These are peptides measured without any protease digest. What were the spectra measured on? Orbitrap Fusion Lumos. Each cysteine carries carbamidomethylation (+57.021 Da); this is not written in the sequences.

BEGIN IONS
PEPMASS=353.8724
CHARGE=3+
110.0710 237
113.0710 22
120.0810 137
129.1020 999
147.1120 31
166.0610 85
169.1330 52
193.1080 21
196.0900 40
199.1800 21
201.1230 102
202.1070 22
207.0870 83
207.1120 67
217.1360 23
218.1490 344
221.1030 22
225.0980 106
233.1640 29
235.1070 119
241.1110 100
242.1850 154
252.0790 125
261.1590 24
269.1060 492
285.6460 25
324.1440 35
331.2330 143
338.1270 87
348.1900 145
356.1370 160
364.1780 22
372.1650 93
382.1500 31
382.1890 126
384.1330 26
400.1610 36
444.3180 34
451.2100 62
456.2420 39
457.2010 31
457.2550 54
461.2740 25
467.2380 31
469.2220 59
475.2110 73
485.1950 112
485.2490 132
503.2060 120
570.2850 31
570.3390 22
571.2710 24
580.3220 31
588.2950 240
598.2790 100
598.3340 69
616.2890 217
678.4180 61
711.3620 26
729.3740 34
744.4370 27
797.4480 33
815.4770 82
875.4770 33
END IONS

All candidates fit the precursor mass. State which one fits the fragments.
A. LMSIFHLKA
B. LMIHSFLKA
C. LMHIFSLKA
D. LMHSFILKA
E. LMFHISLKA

LMHSFILKA, option D. A count of matched b and y ions gives 4 for A, 4 for B, 6 for C, 9 for D and 4 for E.

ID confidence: 99%
Assignments: 218.1490 is y2; 588.2950 is a5; 110.0710 is immonium H; 616.2890 is b5; 356.1370 is int. MHS; 348.1900 is int. SFI; 331.2330 is y3; 120.0810 is immonium F; 485.2490 is int. HSFI; 382.1890 is b3; 503.2060 is int. MHSF; 201.1230 is y2-NH3; 598.2790 is b5-H2O; 372.1650 is int. HSF; 338.1270 is int. MHS-H2O; 815.4770 is y7; 451.2100 is b4-H2O; 678.4180 is y6; 469.2220 is b4; 444.3180 is y4; 729.3740 is b6; 711.3620 is b6-H2O; 461.2740 is int. SFIL; 217.1360 is a2; 364.1780 is b3-H2O